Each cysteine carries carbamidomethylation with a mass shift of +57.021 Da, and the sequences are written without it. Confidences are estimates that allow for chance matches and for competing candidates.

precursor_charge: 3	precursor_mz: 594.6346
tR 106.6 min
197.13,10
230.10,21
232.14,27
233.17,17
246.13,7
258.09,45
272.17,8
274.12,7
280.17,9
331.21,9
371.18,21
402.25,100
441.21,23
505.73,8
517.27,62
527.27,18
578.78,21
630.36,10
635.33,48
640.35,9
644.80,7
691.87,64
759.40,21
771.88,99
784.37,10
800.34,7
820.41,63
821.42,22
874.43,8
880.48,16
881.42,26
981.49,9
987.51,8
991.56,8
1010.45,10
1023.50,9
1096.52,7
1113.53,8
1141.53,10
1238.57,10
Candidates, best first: unassigned
Measured neutral mass: 1780.882 Da

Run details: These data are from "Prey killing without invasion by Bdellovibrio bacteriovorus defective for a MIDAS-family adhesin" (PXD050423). Experimental condition: organism: Escherichia coli prey with Bdellovibrio bacteriovorus predator; strain: B. bacteriovorus HD100 Δbd0875 on E. coli S17-1; material: empty bdelloplasts enriched by Percoll gradient; genotype: predator deletion of bd0875 (MIDAS adhesin). The digestion used trypsin. Note that the data were acquired on Q Exactive with HCD fragmentation.